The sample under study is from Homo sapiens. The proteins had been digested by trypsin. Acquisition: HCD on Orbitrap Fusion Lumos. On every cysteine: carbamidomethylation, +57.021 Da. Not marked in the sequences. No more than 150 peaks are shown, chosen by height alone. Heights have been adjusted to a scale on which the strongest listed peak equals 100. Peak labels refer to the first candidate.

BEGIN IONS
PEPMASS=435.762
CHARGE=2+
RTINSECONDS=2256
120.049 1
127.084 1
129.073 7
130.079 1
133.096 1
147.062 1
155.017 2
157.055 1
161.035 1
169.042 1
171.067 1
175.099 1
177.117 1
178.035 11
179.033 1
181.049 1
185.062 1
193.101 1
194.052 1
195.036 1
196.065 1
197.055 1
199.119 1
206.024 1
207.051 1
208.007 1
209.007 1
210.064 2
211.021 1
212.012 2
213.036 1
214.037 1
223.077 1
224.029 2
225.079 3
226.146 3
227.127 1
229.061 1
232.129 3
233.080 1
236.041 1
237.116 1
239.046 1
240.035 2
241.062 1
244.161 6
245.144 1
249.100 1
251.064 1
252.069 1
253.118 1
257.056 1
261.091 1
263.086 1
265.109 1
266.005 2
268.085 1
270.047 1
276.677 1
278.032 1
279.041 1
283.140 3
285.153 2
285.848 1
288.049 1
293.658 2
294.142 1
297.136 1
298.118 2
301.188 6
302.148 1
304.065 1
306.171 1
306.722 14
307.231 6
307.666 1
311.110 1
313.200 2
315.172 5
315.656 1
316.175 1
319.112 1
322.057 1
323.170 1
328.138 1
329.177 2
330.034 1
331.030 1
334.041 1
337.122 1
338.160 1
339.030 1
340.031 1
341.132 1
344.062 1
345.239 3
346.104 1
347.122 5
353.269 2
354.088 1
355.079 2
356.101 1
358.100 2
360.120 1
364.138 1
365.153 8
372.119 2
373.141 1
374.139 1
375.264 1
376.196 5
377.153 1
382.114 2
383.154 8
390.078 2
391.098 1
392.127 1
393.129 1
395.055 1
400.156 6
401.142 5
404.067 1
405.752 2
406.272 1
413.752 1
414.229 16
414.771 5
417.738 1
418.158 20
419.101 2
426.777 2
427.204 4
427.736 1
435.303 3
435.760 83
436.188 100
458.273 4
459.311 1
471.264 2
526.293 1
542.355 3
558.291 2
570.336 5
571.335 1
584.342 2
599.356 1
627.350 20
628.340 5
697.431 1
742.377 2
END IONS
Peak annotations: -
Rank 1: no peptide assigned
Observed mass: 869.509 Da